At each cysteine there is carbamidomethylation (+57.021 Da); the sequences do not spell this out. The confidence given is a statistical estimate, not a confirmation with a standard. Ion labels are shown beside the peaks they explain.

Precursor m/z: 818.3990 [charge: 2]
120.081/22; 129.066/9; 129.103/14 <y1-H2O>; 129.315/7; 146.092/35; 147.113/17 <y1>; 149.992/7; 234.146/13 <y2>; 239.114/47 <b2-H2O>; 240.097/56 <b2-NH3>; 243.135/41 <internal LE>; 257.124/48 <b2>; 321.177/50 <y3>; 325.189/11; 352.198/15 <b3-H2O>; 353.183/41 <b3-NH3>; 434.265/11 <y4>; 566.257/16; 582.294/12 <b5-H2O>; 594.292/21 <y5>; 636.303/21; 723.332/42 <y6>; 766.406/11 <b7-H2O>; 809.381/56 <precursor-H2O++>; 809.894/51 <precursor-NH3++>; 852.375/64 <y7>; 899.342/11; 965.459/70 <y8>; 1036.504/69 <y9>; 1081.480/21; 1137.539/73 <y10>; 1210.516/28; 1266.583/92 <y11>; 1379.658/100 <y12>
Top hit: QQLETALEECISSK (99%)
Modifications: only the fixed ones
Precursor mass error: +0.8 ppm
Protein: E3 UFM1-protein ligase 1 homolog (LOC113497894, A0A7E5VYR9)
Location: 304-317
Protein's organism: Trichoplusia ni
Measured neutral mass: 1634.783 Da
Residues whose order the peaks leave open: none

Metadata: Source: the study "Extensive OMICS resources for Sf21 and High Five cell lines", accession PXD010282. The study's record names Spodoptera frugiperda and Trichoplusia ni. The sample: strain: High Five; material: cells; extract: tryptic peptides, high pH reversed-phase prefractionated; method: MaxQuant Andromeda peak list, HCD FTMS. The digesting enzyme was trypsin. Processing: isotope clusters collapsed and converted to charge 1; other peaks left as measured.